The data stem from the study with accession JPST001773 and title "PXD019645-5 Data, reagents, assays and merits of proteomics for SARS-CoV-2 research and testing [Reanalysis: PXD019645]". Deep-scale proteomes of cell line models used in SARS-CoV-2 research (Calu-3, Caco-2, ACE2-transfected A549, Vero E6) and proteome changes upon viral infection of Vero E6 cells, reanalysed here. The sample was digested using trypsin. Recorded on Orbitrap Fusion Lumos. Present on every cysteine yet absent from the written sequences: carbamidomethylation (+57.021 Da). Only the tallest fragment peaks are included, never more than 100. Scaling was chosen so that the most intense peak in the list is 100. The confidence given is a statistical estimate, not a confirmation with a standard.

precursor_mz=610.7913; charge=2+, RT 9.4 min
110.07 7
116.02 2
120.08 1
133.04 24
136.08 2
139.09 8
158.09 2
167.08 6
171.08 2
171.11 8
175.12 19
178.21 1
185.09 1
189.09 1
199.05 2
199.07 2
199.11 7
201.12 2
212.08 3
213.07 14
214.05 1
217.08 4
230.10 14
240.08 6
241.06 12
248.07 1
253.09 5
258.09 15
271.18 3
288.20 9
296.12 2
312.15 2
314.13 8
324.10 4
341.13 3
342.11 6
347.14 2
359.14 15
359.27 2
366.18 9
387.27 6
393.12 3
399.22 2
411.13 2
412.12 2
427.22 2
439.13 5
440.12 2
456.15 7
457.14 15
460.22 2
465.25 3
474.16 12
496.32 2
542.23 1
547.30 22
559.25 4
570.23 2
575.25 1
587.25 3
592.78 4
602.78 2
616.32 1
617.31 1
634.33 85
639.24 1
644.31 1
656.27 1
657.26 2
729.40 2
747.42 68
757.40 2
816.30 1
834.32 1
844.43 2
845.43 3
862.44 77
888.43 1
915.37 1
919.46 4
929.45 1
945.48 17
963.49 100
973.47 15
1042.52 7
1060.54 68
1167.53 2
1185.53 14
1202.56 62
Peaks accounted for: 133.04 (a1), 158.09 (y1-17), 171.11 (int. PT-28), 175.12 (y1), 189.09 (int. TD-28), 199.07 (int. TD-18), 199.11 (int. PT), 201.12 (int. LS), 217.08 (int. TD), 230.10 (a2), 240.08 (b2-18), 248.07 (int. SC), 258.09 (b2), 271.18 (y2-17), 288.20 (y2), 296.12 (int. PTD-18), 314.13 (int. PTD), 341.13 (b3-18), 347.14 (int. SCV), 359.14 (b3), 387.27 (y3), 427.22 (int. PTDL), 456.15 (b4-18), 460.22 (int. LSCV), 474.16 (b4), 547.30 (y4), 559.25 (a5), 587.25 (b5), 616.32 (y5-18), 617.31 (y5-17), 634.33 (y5), 656.27 (b6-18), 729.40 (y6-18), 747.42 (y6), 816.30 (b7-18), 834.32 (b7), 844.43 (y7-18), 862.44 (y7), 915.37 (b8-18), 945.48 (y8-18), 963.49 (y8), 1042.52 (y9-18), 1060.54 (y9)
Candidates, best first:
* CPTDLSCVIR: almost certain, 99%
Modified residues: only the fixed ones | Elemental formula: C49H85N15O17S2 | Theoretical neutral mass: 1219.5689 Da | Share of listed intensity explained: 73% | Neutral mass: 1219.568 Da